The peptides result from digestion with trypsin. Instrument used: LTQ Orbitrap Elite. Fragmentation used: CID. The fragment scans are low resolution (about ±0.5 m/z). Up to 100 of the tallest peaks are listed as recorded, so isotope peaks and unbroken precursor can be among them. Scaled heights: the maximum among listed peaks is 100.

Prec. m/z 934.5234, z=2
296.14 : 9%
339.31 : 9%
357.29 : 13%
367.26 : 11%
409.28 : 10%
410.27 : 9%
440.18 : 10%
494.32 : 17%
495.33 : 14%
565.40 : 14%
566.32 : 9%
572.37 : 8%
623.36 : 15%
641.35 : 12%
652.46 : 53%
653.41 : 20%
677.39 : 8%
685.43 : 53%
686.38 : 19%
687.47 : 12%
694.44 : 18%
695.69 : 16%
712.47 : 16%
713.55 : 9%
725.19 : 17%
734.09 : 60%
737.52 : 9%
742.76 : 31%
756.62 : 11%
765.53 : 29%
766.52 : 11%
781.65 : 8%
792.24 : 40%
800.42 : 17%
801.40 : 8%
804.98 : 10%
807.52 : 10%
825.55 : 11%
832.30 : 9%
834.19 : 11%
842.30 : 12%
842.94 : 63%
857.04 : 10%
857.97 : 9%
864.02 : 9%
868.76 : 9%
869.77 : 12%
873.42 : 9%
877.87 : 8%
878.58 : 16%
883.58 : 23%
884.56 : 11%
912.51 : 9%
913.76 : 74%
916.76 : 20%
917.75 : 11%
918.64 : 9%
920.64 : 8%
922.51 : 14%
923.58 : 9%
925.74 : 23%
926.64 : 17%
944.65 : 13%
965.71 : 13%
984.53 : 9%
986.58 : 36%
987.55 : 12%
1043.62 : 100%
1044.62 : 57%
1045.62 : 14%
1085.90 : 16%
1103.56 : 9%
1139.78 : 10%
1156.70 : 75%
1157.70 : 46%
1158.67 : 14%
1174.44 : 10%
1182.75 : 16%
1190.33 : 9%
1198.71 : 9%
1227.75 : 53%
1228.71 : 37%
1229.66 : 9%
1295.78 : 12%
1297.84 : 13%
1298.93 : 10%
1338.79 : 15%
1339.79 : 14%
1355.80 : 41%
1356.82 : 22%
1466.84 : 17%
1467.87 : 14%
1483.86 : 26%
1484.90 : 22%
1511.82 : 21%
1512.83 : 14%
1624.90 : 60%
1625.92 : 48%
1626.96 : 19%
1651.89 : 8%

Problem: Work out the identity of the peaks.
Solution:
| m/z | ion |
|---|---|
| 339.31 | y3-H2O |
| 357.29 | y3 |
| 367.26 | b4-H2O |
| 494.32 | y4 |
| 565.40 | y5 |
| 623.36 | b6-H2O |
| 641.35 | b6 |
| 652.46 | y6 |
| 653.41 | y6 isotope |
| 694.44 | b7-H2O |
| 712.47 | b7 |
| 713.55 | b7 isotope |
| 742.76 | y13 2+ |
| 765.53 | y7 |
| 766.52 | y7 isotope |
| 792.24 | y14 2+ |
| 807.52 | b8-H2O |
| 825.55 | b8 |
| 842.94 | y15 2+ |
| 922.51 | b9-H2O |
| 925.74 | p-H2O 2+ |
| 1043.62 | y9 |
| 1044.62 | y9 isotope |
| 1103.56 | b10 |
| 1156.70 | y10 |
| 1157.70 | y10 isotope |
| 1198.71 | b11-H2O |
| 1227.75 | y11 |
| 1228.71 | y11 isotope |
| 1338.79 | y12-NH3 |
| 1339.79 | y12-NH3 isotope |
| 1355.80 | y12 |
| 1466.84 | y13-NH3 |
| 1467.87 | y13-NH3 isotope |
| 1483.86 | y13 |
| 1484.90 | y13 isotope |
| 1511.82 | b14 |
| 1512.83 | b14 isotope |
| 1624.90 | b15 |
| 1625.92 | b15 isotope |

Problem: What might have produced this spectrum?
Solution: {"IATVQQAIDYISAHLPK": "99%"}

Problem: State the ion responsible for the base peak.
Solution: Peak m/z 1043.62 -> y9: the last 9 residues (DYISAHLPK), charge 1+.

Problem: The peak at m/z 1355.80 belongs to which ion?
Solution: The peak at m/z 1355.80 is the ion y12, which here means the last 12 residues (QAIDYISAHLPK), charge 1+.